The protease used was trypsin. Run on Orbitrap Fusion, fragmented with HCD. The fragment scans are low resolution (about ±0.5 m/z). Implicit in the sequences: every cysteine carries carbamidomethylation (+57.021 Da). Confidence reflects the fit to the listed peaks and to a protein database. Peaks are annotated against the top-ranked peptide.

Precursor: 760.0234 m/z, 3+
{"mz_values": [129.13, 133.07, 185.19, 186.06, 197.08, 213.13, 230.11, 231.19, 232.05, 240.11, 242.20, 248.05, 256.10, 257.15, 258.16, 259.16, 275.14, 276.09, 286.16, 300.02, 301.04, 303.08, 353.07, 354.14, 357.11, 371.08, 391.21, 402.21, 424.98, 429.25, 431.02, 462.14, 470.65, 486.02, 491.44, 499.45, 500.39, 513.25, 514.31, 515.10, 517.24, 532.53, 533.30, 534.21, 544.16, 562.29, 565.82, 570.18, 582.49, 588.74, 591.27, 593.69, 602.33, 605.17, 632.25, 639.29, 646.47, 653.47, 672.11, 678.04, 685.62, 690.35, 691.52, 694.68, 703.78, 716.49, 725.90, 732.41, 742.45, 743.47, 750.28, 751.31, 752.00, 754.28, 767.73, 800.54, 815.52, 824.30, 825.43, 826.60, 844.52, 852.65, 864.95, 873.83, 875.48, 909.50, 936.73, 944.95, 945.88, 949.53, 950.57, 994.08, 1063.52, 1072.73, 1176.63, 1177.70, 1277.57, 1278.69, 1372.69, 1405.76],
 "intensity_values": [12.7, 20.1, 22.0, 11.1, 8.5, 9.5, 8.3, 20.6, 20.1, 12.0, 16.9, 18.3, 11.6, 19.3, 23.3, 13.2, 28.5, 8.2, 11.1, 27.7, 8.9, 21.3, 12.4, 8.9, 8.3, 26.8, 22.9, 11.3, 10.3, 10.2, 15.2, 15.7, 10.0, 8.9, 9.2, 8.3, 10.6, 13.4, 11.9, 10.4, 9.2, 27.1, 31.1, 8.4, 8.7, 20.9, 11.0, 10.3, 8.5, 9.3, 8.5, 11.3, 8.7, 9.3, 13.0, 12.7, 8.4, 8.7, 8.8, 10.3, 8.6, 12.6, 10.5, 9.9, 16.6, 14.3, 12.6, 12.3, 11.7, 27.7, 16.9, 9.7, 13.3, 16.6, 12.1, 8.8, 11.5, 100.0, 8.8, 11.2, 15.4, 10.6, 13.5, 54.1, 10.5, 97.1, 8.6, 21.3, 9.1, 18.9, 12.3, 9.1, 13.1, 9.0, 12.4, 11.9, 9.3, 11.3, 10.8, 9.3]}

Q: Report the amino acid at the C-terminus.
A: Lysine (K).

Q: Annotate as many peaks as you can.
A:
y2: 275.14
y4: 491.44
y5: 562.29
y6: 690.35
y9: 1063.52
y9++: 532.53
y10: 1176.63
y12: 1405.76
y12++: 703.78
y13++: 767.73
y14++: 824.30
y15++: 873.83
b2: 231.19
b3: 391.21
b4: 462.14
b5: 533.30
b6: 632.25
b2-H2O: 213.13
b17++ or y17++: 944.95
precursor-H2O+++: 754.28
b5 iso1: 534.21

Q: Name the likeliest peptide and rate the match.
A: DDCAAVLQQTLDEEKATDQK
Estimated probability: 0.99

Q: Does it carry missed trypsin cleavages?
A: The chain stayed uncut after K15, which makes 1.

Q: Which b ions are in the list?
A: b2, b3, b4, b5 and b6.